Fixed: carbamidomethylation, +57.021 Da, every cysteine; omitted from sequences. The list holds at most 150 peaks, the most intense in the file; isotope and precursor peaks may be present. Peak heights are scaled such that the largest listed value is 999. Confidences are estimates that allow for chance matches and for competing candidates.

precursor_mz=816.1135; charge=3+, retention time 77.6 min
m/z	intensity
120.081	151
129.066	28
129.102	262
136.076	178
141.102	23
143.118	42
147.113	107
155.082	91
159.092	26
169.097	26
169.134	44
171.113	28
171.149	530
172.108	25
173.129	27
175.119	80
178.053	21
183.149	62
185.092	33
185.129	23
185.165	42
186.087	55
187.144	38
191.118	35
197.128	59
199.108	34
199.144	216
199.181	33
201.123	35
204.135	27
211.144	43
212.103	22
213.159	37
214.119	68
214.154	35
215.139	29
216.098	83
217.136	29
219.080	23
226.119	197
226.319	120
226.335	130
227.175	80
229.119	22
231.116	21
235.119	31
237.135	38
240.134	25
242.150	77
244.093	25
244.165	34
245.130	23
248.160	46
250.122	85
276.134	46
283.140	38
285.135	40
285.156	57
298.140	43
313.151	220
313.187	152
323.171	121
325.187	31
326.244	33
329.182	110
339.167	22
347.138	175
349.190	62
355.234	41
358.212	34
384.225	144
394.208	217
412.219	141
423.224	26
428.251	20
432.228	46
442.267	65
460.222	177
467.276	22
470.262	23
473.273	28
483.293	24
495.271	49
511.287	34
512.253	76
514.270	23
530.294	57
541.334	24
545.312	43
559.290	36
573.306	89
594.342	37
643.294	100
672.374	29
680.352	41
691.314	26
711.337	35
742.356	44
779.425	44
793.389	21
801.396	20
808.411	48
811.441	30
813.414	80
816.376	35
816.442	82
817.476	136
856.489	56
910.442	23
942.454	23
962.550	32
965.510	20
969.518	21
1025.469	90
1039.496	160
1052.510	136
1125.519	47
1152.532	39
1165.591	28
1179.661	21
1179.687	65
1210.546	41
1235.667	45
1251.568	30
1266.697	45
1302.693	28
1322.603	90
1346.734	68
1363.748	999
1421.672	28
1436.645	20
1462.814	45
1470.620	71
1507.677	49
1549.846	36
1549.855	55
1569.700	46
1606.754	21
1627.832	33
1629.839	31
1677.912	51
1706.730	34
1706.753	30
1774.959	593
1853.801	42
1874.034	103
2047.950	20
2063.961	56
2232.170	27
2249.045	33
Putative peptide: MSQLLVPGASVPSPLRPWGPQTK, 0.99
PTMs: none | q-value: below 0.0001 | Protein match: Synapsin-3 (Syn3, O70441) | Protein positions: 392-414 | Taxon: Rattus norvegicus | Observed mass: 2445.319 Da | Residues whose order the peaks leave open: M1-S2, G8-A9, P14-L15, R16-W18, P20-Q21
Peak labels:
y1: 147.11
y2: 248.16
y4: 473.27
y5: 530.29
y8: 969.52
y10: 1179.66
y11: 1266.70
y12: 1363.75
y13: 1462.81
y14: 1549.85
y16: 1677.91
y17: 1774.96
y18: 1874.03
b2: 219.08
b3: 347.14
b4: 460.22
b5: 573.31
b6: 672.37
y1-H2O: 129.10
y3-H2O: 358.21
a4: 432.23
a5: 545.31
internal-GAS: 216.10
internal-PGA: 226.12
internal-GPQ: 283.14
internal-PGAS: 313.15
internal-VPGA: 325.19
internal-LLV: 326.24
internal-SQL: 329.18
internal-QLL: 355.23
internal-PGASV: 412.22
internal-SQLL: 442.27
immonium W: 159.09

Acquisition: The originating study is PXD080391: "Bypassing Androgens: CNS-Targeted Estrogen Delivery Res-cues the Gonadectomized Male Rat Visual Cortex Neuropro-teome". The origin of the sample is Rattus norvegicus. Sample details: strain: Brown Norway; material: visual cortex; treatment: orchiectomy. Digestion: trypsin. The peptides were measured on Orbitrap Exploris 480.